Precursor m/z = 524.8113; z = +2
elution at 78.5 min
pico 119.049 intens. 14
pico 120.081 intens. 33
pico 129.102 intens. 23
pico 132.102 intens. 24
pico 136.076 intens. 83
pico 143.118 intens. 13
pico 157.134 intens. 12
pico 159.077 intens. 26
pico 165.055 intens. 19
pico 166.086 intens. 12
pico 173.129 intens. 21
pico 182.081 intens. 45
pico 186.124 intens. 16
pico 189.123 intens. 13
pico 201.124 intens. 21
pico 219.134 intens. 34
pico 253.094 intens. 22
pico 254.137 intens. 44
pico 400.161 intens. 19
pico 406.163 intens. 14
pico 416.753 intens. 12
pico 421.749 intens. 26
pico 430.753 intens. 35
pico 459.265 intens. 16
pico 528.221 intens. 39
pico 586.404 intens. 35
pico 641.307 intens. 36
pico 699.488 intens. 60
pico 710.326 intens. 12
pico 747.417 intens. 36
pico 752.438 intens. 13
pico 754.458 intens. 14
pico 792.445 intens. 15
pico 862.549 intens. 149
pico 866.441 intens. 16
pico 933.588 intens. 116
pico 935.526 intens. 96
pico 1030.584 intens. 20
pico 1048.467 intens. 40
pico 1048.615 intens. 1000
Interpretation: DAYLRKLGL [0.99]
Modifications: none | Formula: C48H81N13O13 | Theoretical neutral mass: 1047.6077 Da | Mass error: +0.3 ppm | Share of listed intensity explained: 71% | Bonds covered: 7 of 8 | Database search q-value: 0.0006 | From protein: OTU domain-containing protein 4 (OTUD4, Q01804) | Residues: 26-34 | Measured neutral mass: 1047.608 Da | Residues the ladder does not order: R5-K6
Interpreted peaks:
- precursor, 1048.615
- y(7), 862.549
- y(8), 933.588
- imm. Y, 136.076
- y(6), 699.488
- b(6), 747.417
- y(5), 586.404
- b(7)(2+), 430.753
- a(2), 159.077
- b(7)-18(2+), 421.749
- y(1), 132.102
- b(8)(2+), 459.265
- y(2), 189.123

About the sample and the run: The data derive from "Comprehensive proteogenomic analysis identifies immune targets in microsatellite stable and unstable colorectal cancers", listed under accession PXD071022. Species: Homo sapiens. Conditions of this sample: material: primary tumor tissue (colon); clinical group: colorectal adenocarcinoma; extract: HLA class I peptides (W6/32 immunoprecipitation). Was there a digestion step? No, the peptides were measured without protease treatment. The instrument used was Orbitrap Ascend.